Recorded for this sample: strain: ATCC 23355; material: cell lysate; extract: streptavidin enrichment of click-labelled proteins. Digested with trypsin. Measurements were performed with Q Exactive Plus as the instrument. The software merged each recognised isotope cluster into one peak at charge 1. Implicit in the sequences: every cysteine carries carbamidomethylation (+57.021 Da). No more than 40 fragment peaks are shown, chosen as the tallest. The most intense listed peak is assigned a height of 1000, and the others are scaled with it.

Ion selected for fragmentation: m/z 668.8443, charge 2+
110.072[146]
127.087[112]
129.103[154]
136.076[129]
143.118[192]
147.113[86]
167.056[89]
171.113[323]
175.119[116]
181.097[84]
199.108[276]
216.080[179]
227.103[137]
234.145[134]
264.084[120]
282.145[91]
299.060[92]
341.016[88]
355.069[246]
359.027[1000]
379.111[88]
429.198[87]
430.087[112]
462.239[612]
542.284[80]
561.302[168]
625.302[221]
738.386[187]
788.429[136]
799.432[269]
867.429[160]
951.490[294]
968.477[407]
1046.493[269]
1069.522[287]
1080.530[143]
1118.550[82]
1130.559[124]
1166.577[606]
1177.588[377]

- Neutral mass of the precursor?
  In daltons, 1335.674, from (m/z − 1.00728) × 2.

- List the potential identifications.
  VAPTTELYPMSK - 99%

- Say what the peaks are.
  * 129.10 = y1-18
* 136.08 = immonium Y
* 143.12 = a2
* 147.11 = y1
* 171.11 = b2
* 234.15 = y2
* 429.20 = internal PTTE
* 462.24 = y4
* 542.28 = internal PTTEL
* 625.30 = y5
* 738.39 = y6
* 867.43 = y7
* 968.48 = y8
* 1069.52 = y9
* 1166.58 = y10

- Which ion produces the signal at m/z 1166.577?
  The m/z 1166.577 peak is y10, meaning the last 10 residues (PTTELYPMSK), charge 1+.

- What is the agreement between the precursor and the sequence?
  Compared with the calculated m/z (668.8445), the error amounts to -0.3 ppm.

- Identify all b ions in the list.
  b2.

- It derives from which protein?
  alcohol dehydrogenase (NADP(+)) (yjgB, A0A156WXX0), residues 305 to 316 (other genes whose proteins hold it: 6).